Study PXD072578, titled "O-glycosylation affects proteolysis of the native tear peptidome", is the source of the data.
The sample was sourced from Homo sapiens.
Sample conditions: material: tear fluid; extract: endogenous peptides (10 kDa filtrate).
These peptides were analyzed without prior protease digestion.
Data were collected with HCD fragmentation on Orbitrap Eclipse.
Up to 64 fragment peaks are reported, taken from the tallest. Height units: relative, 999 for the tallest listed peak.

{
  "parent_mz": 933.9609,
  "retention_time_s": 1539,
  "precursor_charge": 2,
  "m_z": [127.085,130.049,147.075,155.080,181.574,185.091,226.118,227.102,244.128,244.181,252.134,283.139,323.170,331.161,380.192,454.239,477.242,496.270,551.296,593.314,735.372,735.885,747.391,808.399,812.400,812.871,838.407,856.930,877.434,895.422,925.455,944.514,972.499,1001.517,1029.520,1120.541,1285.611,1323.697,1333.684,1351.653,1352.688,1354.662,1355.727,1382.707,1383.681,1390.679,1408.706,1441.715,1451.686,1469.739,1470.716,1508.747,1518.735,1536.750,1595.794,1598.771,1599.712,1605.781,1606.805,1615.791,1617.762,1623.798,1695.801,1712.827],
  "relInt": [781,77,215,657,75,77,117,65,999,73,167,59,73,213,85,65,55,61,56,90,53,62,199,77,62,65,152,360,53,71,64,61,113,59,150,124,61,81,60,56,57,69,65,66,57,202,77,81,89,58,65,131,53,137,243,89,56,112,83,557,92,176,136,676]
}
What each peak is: 147.075 is y1 | 244.128 is y2 | 331.161 is y3 | 838.407 is y8 | 895.422 is y9 | 1120.541 is y11 | 1390.679 is y14 | 1518.735 is y15 | 1615.791 is y16 | 808.399 is y16(2+) | 1712.827 is y17 | 856.930 is y17(2+) | 155.080 is b2 | 252.134 is b3 | 477.242 is b5 | 747.391 is b8 | 972.499 is b10 | 1029.520 is b11 | 1408.706 is b15 | 1536.750 is b16 | 1623.798 is b17 | 812.400 is b17(2+) | 130.049 is y1-17 | 226.118 is y2-18 | 227.102 is y2-17 | 1598.771 is y16-17 | 1695.801 is y17-17 | 1605.781 is b17-18 | 127.085 is a2 | 1595.794 is a17 | 925.455 is parent-17(2+) | 185.091 is internal SP | 283.139 is internal PQG | 323.170 is internal PPQ | 380.192 is internal PPQG | 593.314 is internal PPQGGR
Potential peptides:
- GPPPQGGRPQGPPQGQSPQ	secure, 99%
Modified residues: none
Formula: C79H123N27O26
Mass error: -3.2 ppm
Explained intensity: 80%
Bonds covered: 11 of 18
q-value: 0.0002